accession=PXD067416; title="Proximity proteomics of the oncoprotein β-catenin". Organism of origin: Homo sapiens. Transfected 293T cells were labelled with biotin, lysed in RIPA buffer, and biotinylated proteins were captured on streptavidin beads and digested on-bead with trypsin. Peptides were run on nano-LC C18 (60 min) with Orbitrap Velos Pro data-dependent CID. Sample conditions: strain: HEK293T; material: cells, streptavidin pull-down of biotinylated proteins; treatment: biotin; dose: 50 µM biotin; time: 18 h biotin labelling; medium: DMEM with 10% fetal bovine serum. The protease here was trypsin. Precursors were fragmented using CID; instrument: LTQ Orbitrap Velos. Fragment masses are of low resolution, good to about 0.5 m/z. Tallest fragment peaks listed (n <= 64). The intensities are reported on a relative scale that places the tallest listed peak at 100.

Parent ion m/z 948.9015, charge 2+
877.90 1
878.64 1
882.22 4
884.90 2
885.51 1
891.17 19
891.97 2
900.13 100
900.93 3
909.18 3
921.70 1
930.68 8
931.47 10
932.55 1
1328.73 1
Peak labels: 900.13 = parent-H3PO4++
Best hit: S(ph)RTGSESSQTGTSTTSSR - very weak, 10%; or SRTGS(ph)ESSQTGTSTTSSR - very weak, 10%; or SRTGSESSQTGTS(ph)TTSSR - very weak, 5%; or SRTGSESS(ph)QTGTSTTSSR - very weak, 5%
The site of the modification is ambiguous.
Measured neutral mass: 1895.788 Da